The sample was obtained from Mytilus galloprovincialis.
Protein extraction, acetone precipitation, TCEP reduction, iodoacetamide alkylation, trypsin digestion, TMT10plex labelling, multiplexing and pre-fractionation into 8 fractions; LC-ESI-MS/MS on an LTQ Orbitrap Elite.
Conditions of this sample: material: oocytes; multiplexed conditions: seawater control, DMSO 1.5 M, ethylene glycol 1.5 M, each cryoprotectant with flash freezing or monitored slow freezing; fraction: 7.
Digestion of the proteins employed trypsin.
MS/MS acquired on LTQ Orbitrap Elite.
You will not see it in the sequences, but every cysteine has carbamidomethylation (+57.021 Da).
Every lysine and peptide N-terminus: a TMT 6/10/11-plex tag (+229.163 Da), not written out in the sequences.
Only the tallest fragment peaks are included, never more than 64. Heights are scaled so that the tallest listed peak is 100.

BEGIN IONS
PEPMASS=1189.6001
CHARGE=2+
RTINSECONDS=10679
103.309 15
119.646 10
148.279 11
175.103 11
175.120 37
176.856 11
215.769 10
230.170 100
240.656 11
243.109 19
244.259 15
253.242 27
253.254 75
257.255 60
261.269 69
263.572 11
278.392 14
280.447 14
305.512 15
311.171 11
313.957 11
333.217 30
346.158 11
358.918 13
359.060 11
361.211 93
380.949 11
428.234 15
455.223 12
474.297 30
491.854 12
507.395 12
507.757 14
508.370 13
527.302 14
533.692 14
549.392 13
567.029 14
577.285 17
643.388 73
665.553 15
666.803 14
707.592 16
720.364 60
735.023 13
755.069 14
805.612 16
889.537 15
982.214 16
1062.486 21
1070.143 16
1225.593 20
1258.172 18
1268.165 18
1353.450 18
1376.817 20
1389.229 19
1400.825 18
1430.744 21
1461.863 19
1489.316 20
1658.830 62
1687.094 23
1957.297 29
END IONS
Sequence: MLMDPMGGIVMTNDGNAILR
How sure: strong
Competing matches: none
Calculated monoisotopic mass: 2377.1829 Da
Precursor error: +1.2 ppm
Intensity explained: 36%
Source protein: T-complex protein 1 subunit gamma (MGAL_10B045518, A0A8B6E7D7)
Location: 38-57
Observed mass: 2377.186 Da
Peak annotations:
y1: 175.120
intact tag: 230.170
int GNA: 243.109
a1: 333.217
b1: 361.211
b2: 474.297
y6: 643.388
b4: 720.364
b8: 1062.486
y14: 1430.744
y16: 1658.830